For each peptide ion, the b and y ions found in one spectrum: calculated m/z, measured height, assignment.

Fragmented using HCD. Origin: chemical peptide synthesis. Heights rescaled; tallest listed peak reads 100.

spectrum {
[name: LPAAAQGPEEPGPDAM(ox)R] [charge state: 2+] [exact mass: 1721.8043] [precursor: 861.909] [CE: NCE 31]
175.12 ... 31 = y1
211.14 ... 16 = b2
282.18 ... 30 = b3
353.22 ... 46 = b4
393.19 ... 20 = y3
424.26 ... 32 = b5
444.70 ... 10 = y8 2+
552.31 ... 39 = b6
609.34 ... 22 = b7
721.32 ... 14 = y14 2+
759.35 ... 100 = y7
805.37 ... 50 = y16 2+
888.39 ... 92 = y8
964.47 ... 29 = b10
1061.53 ... 24 = b11
1114.48 ... 41 = y10
1171.50 ... 64 = y11
1299.56 ... 16 = y12
1370.60 ... 23 = y13
}

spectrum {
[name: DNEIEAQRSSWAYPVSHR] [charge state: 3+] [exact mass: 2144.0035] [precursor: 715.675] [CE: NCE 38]
175.12 ... 38 = y1
230.08 ... 58 = b2
298.17 ... 16 = y5 2+
312.18 ... 4 = y2
359.12 ... 40 = b3
399.21 ... 22 = y3
472.20 ... 1 = b4
498.28 ... 16 = y4
595.33 ... 100 = y5
673.34 ... 5 = y11 2+
737.37 ... 8 = y12 2+
758.39 ... 27 = y6
772.89 ... 31 = y13 2+
829.43 ... 28 = y7
837.41 ... 64 = y14 2+
893.95 ... 33 = y15 2+
958.47 ... 17 = y16 2+
1015.50 ... 8 = y17 2+
1015.51 ... 8 = y8
1043.48 ... 1 = b9
1102.54 ... 11 = y9
1130.51 ... 7 = b10
1189.57 ... 11 = y10
}

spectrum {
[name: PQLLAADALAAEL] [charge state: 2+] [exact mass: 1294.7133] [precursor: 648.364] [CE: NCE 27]
132.10 ... 24 = y1
226.12 ... 11 = b2
261.14 ... 33 = y2
332.18 ... 19 = y3
339.20 ... 20 = b3
403.22 ... 12 = y4
452.29 ... 19 = b4
516.30 ... 4 = y5
523.32 ... 23 = b5
594.36 ... 26 = b6
709.39 ... 31 = b7
780.43 ... 100 = b8
893.51 ... 62 = b9
964.55 ... 51 = b10
1035.58 ... 28 = b11
1164.63 ... 9 = b12
}

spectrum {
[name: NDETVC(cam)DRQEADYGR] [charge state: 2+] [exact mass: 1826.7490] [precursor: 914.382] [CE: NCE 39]
175.12 ... 23 = y1
230.08 ... 22 = b2
232.14 ... 6 = y2
359.12 ... 12 = b3
395.20 ... 100 = y3
460.17 ... 6 = b4
497.74 ... 28 = y8 2+
510.23 ... 5 = y4
555.25 ... 3 = y9 2+
581.27 ... 11 = y5
635.27 ... 1 = y10 2+
684.80 ... 3 = y11 2+
710.31 ... 6 = y6
735.33 ... 8 = y12 2+
799.85 ... 22 = y13 2+
838.37 ... 9 = y7
857.36 ... 1 = y14 2+
990.39 ... 3 = b8
994.47 ... 1 = y8
1118.45 ... 1 = b9
1247.50 ... 4 = b10
1433.56 ... 15 = b12
}

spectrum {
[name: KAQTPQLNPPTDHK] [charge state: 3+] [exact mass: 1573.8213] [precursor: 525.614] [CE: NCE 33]
110.07 ... 4 = imm. H
147.11 ... 7 = y1
200.10 ... 2 = y3 2+
200.14 ... 4 = b2
263.65 ... 4 = b5 2+
284.17 ... 19 = y2
299.15 ... 2 = y5 2+
327.68 ... 11 = b6 2+
328.20 ... 8 = b3
347.68 ... 36 = y6 2+
384.22 ... 4 = b7 2+
399.20 ... 3 = y3
404.70 ... 3 = y7 2+
429.25 ... 24 = b4
441.25 ... 2 = b8 2+
489.77 ... 1 = b9 2+
500.25 ... 3 = y4
526.30 ... 10 = b5
573.80 ... 2 = y10 2+
597.30 ... 35 = y5
654.36 ... 63 = b6
688.35 ... 1 = y12 2+
694.35 ... 100 = y6
723.87 ... 1 = y13 2+
767.44 ... 19 = b7
808.39 ... 12 = y7
881.48 ... 10 = b8
921.48 ... 3 = y8
}

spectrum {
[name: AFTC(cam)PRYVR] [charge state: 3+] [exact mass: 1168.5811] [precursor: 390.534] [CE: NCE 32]
175.12 ... 25 = y1
219.11 ... 5 = b2
274.19 ... 2 = y2
297.18 ... 1 = y4 2+
320.16 ... 1 = b3
345.71 ... 18 = y5 2+
425.72 ... 15 = y6 2+
437.25 ... 6 = y3
476.25 ... 100 = y7 2+
549.78 ... 28 = y8 2+
577.24 ... 1 = b5
690.40 ... 3 = y5
733.35 ... 1 = b6
850.44 ... 1 = y6
}

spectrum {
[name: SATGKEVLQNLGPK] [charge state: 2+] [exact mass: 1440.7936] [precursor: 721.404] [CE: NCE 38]
147.11 ... 24 = y1
159.08 ... 42 = b2
244.17 ... 62 = y2
260.12 ... 12 = b3
301.19 ... 100 = y3
317.15 ... 2 = b4
414.27 ... 36 = y4
445.24 ... 7 = b5
528.31 ... 42 = y5
563.33 ... 10 = y10 2+
574.28 ... 27 = b6
591.85 ... 7 = y11 2+
642.37 ... 10 = y12 2+
656.37 ... 38 = y6
673.35 ... 13 = b7
769.46 ... 72 = y7
786.44 ... 6 = b8
868.53 ... 52 = y8
914.49 ... 4 = b9
997.57 ... 72 = y9
1028.54 ... 4 = b10
1125.66 ... 7 = y10
1182.68 ... 17 = y11
1283.73 ... 5 = y12
}

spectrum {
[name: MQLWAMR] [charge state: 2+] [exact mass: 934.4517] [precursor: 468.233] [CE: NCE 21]
175.12 ... 4 = y1
260.11 ... 70 = b2
306.16 ... 4 = y2
338.68 ... 3 = y5 2+
373.19 ... 19 = b3
377.20 ... 13 = y3
402.71 ... 7 = y6 2+
559.27 ... 2 = b4
563.28 ... 42 = y4
630.31 ... 2 = b5
676.36 ... 100 = y5
761.35 ... 1 = b6
804.42 ... 15 = y6
}

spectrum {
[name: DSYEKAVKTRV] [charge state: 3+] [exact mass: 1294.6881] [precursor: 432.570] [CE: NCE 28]
118.09 ... 5 = y1
203.07 ... 11 = b2
252.17 ... 4 = y4 2+
274.19 ... 1 = y2
301.70 ... 1 = y5 2+
337.22 ... 4 = y6 2+
366.13 ... 1 = b3
375.24 ... 12 = y3
401.27 ... 19 = y7 2+
465.79 ... 34 = y8 2+
495.17 ... 1 = b4
503.33 ... 16 = y4
547.32 ... 100 = y9 2+
589.81 ... 2 = b10 2+
590.84 ... 26 = y10 2+
602.40 ... 6 = y5
673.44 ... 8 = y6
694.30 ... 5 = b6
793.37 ... 1 = b7
801.53 ... 2 = y7
}

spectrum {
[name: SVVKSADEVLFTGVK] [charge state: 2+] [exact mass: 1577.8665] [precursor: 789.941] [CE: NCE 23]
147.11 ... 7 = y1
187.11 ... 26 = b2
286.18 ... 12 = b3
404.25 ... 11 = y4
414.27 ... 9 = b4
501.30 ... 7 = b5
551.32 ... 9 = y5
572.34 ... 8 = b6
647.36 ... 60 = y12 2+
687.37 ... 41 = b7
696.89 ... 79 = y13 2+
892.51 ... 50 = y8
1007.54 ... 24 = y9
1028.56 ... 7 = b10
1078.58 ... 22 = y10
1165.61 ... 100 = y11
1175.63 ... 8 = b11
1293.70 ... 22 = y12
}

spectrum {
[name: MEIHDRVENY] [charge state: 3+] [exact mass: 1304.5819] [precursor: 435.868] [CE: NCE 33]
182.08 ... 100 = y1
261.09 ... 81 = b2
340.67 ... 6 = y5 2+
374.17 ... 3 = b3
391.68 ... 31 = b6 2+
441.22 ... 13 = b7 2+
466.71 ... 17 = y7 2+
505.74 ... 51 = b8 2+
511.23 ... 5 = b4
523.26 ... 3 = y8 2+
562.76 ... 18 = b9 2+
680.34 ... 10 = y5
782.36 ... 6 = b6
795.36 ... 14 = y6
881.43 ... 4 = b7
932.42 ... 12 = y7
1010.47 ... 11 = b8
}

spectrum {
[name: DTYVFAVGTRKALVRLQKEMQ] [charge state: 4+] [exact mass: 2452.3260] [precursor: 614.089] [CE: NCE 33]
147.08 ... 49 = y1
217.08 ... 27 = b2
278.12 ... 12 = y2
380.15 ... 14 = b3
407.16 ... 1 = y3
479.21 ... 3 = b4
534.32 ... 1 = y13 3+
535.25 ... 1 = y4
553.32 ... 5 = y14 3+
572.83 ... 1 = y9 2+
586.35 ... 8 = y15 3+
608.35 ... 1 = y10 2+
610.02 ... 23 = y16 3+
626.28 ... 1 = b5
659.05 ... 100 = y17 3+
672.40 ... 1 = y11 2+
692.07 ... 53 = y18 3+
746.42 ... 31 = y19 3+
761.42 ... 1 = b14 2+
829.48 ... 4 = y14 2+
879.01 ... 4 = y15 2+
914.53 ... 8 = y16 2+
988.07 ... 11 = y17 2+
1037.60 ... 1 = y18 2+
}